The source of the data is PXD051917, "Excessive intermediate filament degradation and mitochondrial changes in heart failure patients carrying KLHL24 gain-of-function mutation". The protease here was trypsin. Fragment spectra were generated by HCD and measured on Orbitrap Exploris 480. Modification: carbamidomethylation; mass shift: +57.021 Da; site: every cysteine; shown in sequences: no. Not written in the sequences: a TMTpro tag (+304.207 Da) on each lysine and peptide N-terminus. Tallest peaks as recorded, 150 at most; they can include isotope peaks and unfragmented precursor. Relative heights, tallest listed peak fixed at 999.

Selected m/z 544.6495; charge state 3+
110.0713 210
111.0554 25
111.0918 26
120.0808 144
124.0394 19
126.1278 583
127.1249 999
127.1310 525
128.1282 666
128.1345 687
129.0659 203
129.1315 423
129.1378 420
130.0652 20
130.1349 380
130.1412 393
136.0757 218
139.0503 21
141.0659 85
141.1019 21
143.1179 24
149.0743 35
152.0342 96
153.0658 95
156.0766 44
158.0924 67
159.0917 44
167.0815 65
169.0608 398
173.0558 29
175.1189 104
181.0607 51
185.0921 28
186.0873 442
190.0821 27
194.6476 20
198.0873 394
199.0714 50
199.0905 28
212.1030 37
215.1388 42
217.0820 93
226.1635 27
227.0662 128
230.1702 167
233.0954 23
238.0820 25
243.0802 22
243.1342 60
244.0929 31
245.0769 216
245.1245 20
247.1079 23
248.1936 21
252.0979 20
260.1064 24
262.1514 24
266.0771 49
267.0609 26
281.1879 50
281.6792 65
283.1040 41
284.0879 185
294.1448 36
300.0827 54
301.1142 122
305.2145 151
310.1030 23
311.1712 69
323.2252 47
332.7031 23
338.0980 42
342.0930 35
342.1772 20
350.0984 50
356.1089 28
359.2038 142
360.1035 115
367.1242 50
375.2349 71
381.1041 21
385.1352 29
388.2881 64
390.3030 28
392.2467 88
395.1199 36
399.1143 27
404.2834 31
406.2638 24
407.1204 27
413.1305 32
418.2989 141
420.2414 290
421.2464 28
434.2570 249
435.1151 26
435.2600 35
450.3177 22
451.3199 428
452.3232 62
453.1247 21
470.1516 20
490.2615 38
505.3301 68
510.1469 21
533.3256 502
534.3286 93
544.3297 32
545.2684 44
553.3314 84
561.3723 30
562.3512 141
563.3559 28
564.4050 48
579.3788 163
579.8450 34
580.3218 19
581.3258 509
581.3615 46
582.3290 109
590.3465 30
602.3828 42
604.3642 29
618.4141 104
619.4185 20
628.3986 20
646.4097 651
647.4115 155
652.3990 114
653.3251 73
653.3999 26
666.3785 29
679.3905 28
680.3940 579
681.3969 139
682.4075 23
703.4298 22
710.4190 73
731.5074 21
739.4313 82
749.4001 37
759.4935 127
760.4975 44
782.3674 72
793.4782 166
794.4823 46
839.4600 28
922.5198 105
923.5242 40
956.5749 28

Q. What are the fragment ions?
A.
* 127.1249 = reporter ion
* 128.1345 = reporter ion
* 128.1282 = reporter ion
* 126.1278 = reporter ion
* 680.3940 = b3
* 127.1310 = reporter ion
* 581.3258 = b2
* 451.3199 = y1
* 129.1315 = reporter ion
* 129.1378 = reporter ion
* 130.1412 = reporter ion
* 130.1349 = reporter ion
* 434.2570 = b1
* 793.4782 = b4
* 579.3788 = y2
* 305.2145 = whole tag
* 120.0808 = immonium F
* 562.3512 = y2-NH3
* 681.3969 = b3 isotope
* 652.3990 = a3
* 582.3290 = b2 isotope
* 922.5198 = b5
* 553.3314 = a2
* 710.4190 = y3
* 281.6792 = y2-NH3^2
* 452.3232 = y1 isotope
* 794.4823 = b4 isotope
* 923.5242 = b5 isotope
* 435.2600 = b1 isotope
* 561.3723 = y2-H2O
* 839.4600 = y4
* 563.3559 = y2-NH3 isotope
* 226.1635 = y1^2
* 653.3999 = a3 isotope
* 406.2638 = a1

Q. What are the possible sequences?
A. EFVLEMQK - 0.99
Another precursor seems to contribute: LYTGLEYDLSR (3+, m/z 545.30): y1 175.1189, y2 262.1514, y3 375.2349, y4 490.2615, b2 581.3615, y5 653.3251, b3 682.4075, b4 739.4313, y6 782.3674